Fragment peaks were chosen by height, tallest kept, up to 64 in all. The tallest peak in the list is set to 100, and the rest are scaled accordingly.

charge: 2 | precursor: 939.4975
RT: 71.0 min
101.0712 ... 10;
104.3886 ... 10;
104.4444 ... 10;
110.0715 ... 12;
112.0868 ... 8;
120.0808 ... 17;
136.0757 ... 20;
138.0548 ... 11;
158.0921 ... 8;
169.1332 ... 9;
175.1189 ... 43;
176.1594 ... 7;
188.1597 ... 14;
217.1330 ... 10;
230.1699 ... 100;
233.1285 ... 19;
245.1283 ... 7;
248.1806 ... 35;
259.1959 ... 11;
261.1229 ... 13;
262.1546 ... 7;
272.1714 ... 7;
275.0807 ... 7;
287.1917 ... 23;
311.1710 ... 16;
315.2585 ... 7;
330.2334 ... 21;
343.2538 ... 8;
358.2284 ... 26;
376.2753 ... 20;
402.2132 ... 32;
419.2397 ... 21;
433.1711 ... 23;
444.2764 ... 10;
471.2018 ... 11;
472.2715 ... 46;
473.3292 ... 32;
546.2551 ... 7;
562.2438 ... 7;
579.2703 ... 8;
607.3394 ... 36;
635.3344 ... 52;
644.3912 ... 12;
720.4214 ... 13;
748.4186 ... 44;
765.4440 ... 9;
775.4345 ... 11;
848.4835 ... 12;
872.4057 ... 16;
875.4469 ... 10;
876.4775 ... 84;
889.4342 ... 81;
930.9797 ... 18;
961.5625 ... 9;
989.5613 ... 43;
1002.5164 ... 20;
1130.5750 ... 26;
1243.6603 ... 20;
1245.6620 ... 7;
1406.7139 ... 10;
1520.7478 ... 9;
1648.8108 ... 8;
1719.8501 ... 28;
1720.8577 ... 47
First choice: [TMT6plex]-GANYLQIPVNC[Carbamidomethyl]PFR
Certainty: very strong, 99%
Could also be: nothing close
Mods: a TMT 6/10/11-plex tag on the N-terminus and carbamidomethylation on C11 | Molecular formula: C82[13C]4H133N22[15N]O22S | Calculated mass: 1876.9821 Da | Backbone bonds with an ion: 10 of 13 | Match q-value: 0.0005 | Source protein: Catalase (CAT, I3K4Z4) | Species: Oreochromis niloticus
Annotation: 101.0712 (Q immonium), 112.0868 (R-NH3 immonium), 120.0808 (F immonium), 136.0757 (Y immonium), 158.0921 (y_1-NH3+), 175.1189 (y_1+), 217.1330 (internal-PF-CO), 230.1699 (whole tag), 245.1283 (internal-PF), 259.1959 (a_1+), 275.0807 (internal-NC[Carbamidomethyl]), 287.1917 (b_1+), 311.1710 (internal-PVN), 330.2334 (a_2+), 358.2284 (b_2+), 402.2132 (y_3-NH3+), 419.2397 (y_3+), 444.2764 (a_3+), 471.2018 (internal-PVNC[Carbamidomethyl]), 472.2715 (b_3+), 562.2438 (y_4-NH3+), 579.2703 (y_4+), 607.3394 (a_4+), 635.3344 (b_4+), 720.4214 (a_5+), 748.4186 (b_5+), 848.4835 (a_6+), 872.4057 (y_7-NH3+), 876.4775 (b_6+), 889.4342 (y_7+), 930.9797 (precursor-NH3++), 961.5625 (a_7+), 989.5613 (b_7+), 1002.5164 (y_8+), 1130.5750 (y_9+), 1243.6603 (y_10+), 1406.7139 (y_11+)

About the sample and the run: Sample from Oreochromis niloticus niloticus. Experimental condition: fraction: 10. Digestion of the proteins employed trypsin. Data were collected with HCD fragmentation on Q Exactive.